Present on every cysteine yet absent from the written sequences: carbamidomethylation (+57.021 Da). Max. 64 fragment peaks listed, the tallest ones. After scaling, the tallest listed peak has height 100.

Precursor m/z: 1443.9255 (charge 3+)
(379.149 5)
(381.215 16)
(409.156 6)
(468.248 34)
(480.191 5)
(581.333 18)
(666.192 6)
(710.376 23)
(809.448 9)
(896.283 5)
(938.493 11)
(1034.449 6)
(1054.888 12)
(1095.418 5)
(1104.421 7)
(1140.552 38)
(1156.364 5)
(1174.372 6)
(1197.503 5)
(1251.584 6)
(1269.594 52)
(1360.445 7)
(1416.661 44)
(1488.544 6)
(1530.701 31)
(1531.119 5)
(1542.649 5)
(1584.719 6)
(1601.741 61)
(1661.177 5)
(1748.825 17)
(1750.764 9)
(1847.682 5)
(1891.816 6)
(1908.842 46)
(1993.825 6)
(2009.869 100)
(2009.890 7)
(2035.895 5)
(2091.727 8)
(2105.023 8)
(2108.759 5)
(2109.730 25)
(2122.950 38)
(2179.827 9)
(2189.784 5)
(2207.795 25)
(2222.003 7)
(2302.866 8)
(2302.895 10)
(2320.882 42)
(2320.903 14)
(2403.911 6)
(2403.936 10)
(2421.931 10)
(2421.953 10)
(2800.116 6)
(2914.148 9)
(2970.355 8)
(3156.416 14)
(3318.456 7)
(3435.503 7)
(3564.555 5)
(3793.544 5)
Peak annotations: 381.215 -> y3, 468.248 -> y4, 581.333 -> y5, 710.376 -> y6, 809.448 -> y7, 938.493 -> y8, 1140.552 -> y10, 1269.594 -> y11, 1416.661 -> y12, 1530.701 -> y13, 1601.741 -> y14, 1748.825 -> y15, 1908.842 -> y16, 2009.890 -> y17, 2122.950 -> y18, 2222.003 -> y19, 2970.355 -> y25, 3156.416 -> y27, 666.192 -> b5, 896.283 -> b7, 1174.372 -> b9, 1360.445 -> b11, 1488.544 -> b12, 2108.759 -> b17, 1054.888 -> b17++, 2207.795 -> b18, 1104.421 -> b18++, 2320.882 -> b19, 2421.931 -> b20, 2800.116 -> b23, 2914.148 -> b24, 1531.119 -> b25++, 1251.584 -> y11-H2O, 1584.719 -> y14-NH3, 1891.816 -> y16-NH3, 1156.364 -> b9-H2O, 2091.727 -> b17-NH3, 2189.784 -> b18-H2O, 1095.418 -> b18-H2O++, 2302.866 -> b19-H2O, 2403.911 -> b20-H2O, 2179.827 -> a18, 379.149 -> internal CFA, 409.156 -> internal TCF, 480.191 -> internal TCFA
Assignment: TCN(+0.98)CETEDYGEKFDENDVITCFANFESDEVELSYAK (95%)
Modifications: deamidation on N3 | Calculated mass: 4328.7508 Da | Precursor error: +0.9 ppm | Backbone bonds with an ion: 21 of 35 | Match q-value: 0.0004 | Protein's organism: Homo sapiens | Order not fixed by the main ion series: T1-E5, T6-E7, D8-Y9, G10-E11, F13-D17, S27-D28, Y34-K36

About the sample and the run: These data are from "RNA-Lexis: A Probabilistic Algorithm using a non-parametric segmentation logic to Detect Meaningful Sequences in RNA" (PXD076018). Taxon: Homo sapiens. The sample was digested using trypsin. Measured on Orbitrap Exploris 480. Charge deconvolution was applied to those fragments whose charge was readable.